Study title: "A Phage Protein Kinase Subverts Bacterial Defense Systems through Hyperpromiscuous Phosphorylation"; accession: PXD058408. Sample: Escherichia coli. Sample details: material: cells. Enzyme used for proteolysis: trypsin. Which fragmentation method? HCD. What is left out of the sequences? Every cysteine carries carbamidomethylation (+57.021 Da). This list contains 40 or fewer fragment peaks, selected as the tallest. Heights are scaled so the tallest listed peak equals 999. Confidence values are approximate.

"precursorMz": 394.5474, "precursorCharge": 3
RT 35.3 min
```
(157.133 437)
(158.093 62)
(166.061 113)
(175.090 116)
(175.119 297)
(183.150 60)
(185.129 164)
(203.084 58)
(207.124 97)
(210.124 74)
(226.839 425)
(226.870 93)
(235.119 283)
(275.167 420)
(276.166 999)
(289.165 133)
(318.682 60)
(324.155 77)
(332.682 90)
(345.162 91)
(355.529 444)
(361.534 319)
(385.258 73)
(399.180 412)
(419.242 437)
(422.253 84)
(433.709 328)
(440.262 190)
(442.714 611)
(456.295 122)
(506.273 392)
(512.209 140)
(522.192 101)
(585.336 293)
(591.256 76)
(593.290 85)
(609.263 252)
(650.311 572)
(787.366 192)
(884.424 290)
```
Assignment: IAIPHGTTDTR
Match confidence: almost certain, 99%
Modifications: none
Formula: C50H84N16O17
Calculated monoisotopic mass: 1180.6200 Da
Precursor error: +0.3 ppm
Intensity explained: 53%
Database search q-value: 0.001
From protein: Multiphosphoryl transfer protein (fruB, P69812)
Residues: 58-68
Species: Escherichia coli
Neutral mass: 1180.620 Da
Cleavage: one end was not made by the enzyme
Stretches of unproven order: I1-A2, T7-D9
Assigned peaks: 157.133 a2, 158.093 y1-NH3, 175.119 y1, 185.129 b2, 207.124 internal PH-CO, 235.119 internal PH, 276.166 y2, 419.242 internal AIPH, 433.709 y8-H2O++, 442.714 y8++, 593.290 y5, 609.263 internal PHGTTD, 650.311 y6, 787.366 y7, 884.424 y8